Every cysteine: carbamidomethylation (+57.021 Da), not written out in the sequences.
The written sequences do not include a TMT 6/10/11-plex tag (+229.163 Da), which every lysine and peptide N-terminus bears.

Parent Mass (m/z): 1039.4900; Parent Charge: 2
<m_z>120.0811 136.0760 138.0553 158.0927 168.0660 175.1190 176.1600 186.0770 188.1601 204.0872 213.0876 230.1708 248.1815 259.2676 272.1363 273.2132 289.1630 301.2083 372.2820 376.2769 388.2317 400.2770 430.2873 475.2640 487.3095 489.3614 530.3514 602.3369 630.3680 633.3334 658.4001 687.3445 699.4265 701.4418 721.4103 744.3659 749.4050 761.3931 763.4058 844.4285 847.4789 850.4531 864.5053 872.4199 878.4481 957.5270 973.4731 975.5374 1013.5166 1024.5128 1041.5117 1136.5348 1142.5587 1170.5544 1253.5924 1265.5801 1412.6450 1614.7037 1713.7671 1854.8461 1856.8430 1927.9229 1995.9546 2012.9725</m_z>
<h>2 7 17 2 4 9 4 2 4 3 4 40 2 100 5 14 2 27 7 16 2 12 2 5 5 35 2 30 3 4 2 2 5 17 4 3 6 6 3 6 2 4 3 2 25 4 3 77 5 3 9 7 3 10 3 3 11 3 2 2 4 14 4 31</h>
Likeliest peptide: AVSDFEYEM(ox)QGTSVNR (99%)
Modified residues: oxidation on M9; Bond coverage: 14 of 15; Organism: Bacillus subtilis; Observed mass: 2076.965 Da; Order not shown by the fragments: G11-T12
Peak identities: 120.0811 immonium F, 136.0760 immonium Y, 158.0927 y1-NH3, 175.1190 y1, 230.1708 cleaved tag, 272.1363 y2-NH3, 273.2132 a1, 289.1630 y2, 301.2083 b1, 372.2820 a2, 388.2317 y3, 400.2770 b2, 475.2640 y4, 487.3095 b3, 602.3369 b4, 633.3334 y6, 721.4103 a5, 744.3659 y7-NH3, 749.4050 b5, 761.3931 y7, 844.4285 y8-CH4SO, 850.4531 a6, 878.4481 b6, 973.4731 y9-CH4SO, 1013.5166 a7, 1041.5117 b7, 1136.5348 y10-CH4SO, 1142.5587 a8, 1170.5544 b8, 1253.5924 b9-CH4SO, 1265.5801 y11-CH4SO, 1412.6450 y12-CH4SO, 1614.7037 y14-CH4SO, 1713.7671 y15-CH4SO

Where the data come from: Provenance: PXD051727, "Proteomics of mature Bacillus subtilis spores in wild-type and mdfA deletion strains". Source organism: Bacillus subtilis PY79. The sample: strain: PY79; material: mature spores; extract: high pH reversed-phase peptide fraction; fraction: 1. enzyme=trypsin. Data acquired on Orbitrap Fusion.